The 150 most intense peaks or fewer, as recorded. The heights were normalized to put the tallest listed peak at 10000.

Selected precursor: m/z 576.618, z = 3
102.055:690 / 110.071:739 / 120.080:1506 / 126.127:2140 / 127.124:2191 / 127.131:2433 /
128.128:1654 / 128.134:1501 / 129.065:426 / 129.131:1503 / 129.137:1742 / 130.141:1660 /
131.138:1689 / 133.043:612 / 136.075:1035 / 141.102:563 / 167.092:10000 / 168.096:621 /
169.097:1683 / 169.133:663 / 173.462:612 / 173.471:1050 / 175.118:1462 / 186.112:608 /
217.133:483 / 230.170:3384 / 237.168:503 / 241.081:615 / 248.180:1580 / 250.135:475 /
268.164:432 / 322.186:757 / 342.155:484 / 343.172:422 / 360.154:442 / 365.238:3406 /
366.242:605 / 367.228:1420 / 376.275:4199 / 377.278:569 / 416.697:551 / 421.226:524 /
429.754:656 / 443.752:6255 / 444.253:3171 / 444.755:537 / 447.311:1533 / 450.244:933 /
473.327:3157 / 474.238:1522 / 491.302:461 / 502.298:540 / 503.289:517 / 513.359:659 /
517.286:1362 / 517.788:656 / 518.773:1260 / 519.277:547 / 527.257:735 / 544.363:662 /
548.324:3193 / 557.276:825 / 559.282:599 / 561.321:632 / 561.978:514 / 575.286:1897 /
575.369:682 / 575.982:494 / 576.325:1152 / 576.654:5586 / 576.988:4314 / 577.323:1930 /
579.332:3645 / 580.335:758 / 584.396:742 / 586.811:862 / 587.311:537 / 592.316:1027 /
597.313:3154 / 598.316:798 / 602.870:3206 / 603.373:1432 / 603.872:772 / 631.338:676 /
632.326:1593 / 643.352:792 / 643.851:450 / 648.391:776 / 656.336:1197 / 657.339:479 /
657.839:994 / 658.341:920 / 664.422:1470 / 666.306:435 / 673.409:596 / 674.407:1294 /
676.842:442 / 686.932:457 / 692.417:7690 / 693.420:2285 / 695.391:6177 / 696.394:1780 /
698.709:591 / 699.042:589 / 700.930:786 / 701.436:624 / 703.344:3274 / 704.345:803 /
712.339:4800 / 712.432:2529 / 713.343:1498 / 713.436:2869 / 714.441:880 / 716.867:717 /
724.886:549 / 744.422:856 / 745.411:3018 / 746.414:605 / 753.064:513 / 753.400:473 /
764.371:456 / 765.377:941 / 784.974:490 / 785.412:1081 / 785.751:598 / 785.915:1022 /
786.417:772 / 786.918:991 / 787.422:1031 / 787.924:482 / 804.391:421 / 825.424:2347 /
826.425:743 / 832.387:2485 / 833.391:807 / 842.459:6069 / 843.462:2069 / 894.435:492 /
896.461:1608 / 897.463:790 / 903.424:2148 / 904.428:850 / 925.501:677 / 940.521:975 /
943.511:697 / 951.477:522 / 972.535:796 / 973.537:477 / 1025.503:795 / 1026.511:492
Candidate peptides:
- [TMT6plex]-Q[Deamidated]DTQEAIDFFQR, 98%
PTMs: a TMT 6/10/11-plex tag on the N-terminus and deamidation on Q1 | Theoretical neutral mass: 1726.8365 Da | Intensity explained: 26% | Neutral mass: 1726.832 Da | Order taken from the database: Q1-D2, T3-Q4, F10-Q11
Fragment ions: {"712.339": "y(5)", "230.170": "tag ion", "703.344": "b(4)", "597.313": "y(4)", "832.387": "b(5)", "127.131": "tag reporter", "825.424": "y(6)", "127.124": "tag reporter", "903.424": "b(6)", "126.127": "tag reporter", "129.137": "tag reporter", "131.138": "tag reporter", "130.141": "tag reporter", "128.128": "tag reporter", "896.461": "y(7)", "474.238": "b(2)", "120.080": "immonium F", "129.131": "tag reporter", "128.134": "tag reporter", "713.343": "y(5)+i", "175.118": "y(1)", "450.244": "y(3)", "904.428": "b(6)+i", "557.276": "b(3)-H2O", "833.391": "b(5)+i", "704.345": "b(4)+i", "598.316": "y(4)+i", "1025.503": "y(8)", "897.463": "y(7)+i", "826.425": "y(6)+i", "102.055": "immonium E", "1026.511": "y(8)+i", "804.391": "a(5)"}

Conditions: The biological source of the sample is Thermochaetoides thermophila. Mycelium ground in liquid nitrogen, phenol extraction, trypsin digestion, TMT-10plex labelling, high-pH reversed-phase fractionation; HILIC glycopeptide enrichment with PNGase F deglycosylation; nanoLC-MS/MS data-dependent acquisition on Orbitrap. Experimental condition: strain: CGMCC 3.17990; material: mycelium; medium: CCM medium; time: 3 days growth; temperature: 30, 50 and 55 °C mixed in one TMT set; fraction: 3. Digestion: trypsin. The spectra come from Q Exactive Plus, and fragmentation was by HCD.